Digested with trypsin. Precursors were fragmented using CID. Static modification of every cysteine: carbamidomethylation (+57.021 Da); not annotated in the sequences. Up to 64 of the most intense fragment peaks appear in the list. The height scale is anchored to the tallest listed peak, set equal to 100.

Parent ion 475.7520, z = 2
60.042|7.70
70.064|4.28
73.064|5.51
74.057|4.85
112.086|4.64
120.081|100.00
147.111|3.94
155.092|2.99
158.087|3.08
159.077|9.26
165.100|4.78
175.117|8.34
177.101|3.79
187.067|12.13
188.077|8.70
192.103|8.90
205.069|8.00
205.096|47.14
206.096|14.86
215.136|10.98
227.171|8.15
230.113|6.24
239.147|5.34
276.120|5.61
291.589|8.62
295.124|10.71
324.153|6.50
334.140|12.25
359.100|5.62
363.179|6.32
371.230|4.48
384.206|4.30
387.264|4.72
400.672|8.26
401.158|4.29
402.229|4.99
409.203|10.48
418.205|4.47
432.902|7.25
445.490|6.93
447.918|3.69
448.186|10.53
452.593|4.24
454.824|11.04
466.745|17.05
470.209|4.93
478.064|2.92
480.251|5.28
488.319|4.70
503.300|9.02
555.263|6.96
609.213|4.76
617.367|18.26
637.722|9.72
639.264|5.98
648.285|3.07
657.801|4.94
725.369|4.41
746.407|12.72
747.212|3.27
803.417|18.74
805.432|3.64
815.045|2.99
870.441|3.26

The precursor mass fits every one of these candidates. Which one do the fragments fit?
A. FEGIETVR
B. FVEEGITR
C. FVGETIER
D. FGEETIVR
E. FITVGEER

(D)
Match counts for b and y ions: 4 for A, 2 for B, 2 for C, 8 for D and 2 for E.

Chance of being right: 0.99
Fragment ions: 175.117 = y1+ +R, 387.264 = y3+ +IV, 488.319 = y4+ +T, 617.367 = y5+ +E, 746.407 = y6+ +E, 803.417 = y7+ +G, 205.096 = b2+ +FG, 334.140 = b3+ +E, 177.101 = a2+, 466.745 = prec-H2O++, 215.136 = internal-TI, 112.086 = imm(R-NH3), 120.081 = imm(F)